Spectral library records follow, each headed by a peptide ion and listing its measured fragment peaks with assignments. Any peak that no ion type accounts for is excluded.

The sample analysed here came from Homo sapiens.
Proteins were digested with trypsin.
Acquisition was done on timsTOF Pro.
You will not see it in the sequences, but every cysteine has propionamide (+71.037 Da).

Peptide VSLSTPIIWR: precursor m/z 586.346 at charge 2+
[282.180, 6] b3-H2O
[361.200, 11] y2
[474.283, 6] y3
[684.420, 100] y5
[785.467, 38] y6
[872.499, 68] y7
[985.583, 21] y8
[1072.611, 21] y9
Estimated probability: 99%

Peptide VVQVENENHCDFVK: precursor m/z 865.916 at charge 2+
[327.204, 76] b3
[426.270, 39] b4
[682.328, 27] y5
[758.340, 63] y12-NH3^2
[766.841, 100] y12^2
[819.385, 32] y6
[856.902, 42] precursor-H2O^2
[857.400, 61] precursor-NH3^2
[1062.461, 33] y8
[1176.511, 51] y9
[1305.551, 44] y10
Estimated probability: 99%

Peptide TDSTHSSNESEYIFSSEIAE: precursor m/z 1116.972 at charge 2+
[332.180, 19] y3
[461.224, 26] y4
[548.255, 32] y5
[635.295, 67] y6
[782.359, 100] y7
[895.433, 21] y8
[942.386, 43] b17-H2O^2
[951.389, 26] b17^2
[959.379, 17] b9
[998.920, 15] b18-H2O^2
[1008.934, 43] y18^2
[1043.443, 34] b19^2
[1108.471, 27] precursor-NH3^2
[1175.441, 29] b11
[1338.510, 16] b12
[1451.598, 46] b13
[1598.641, 19] b14
Estimated probability: 99%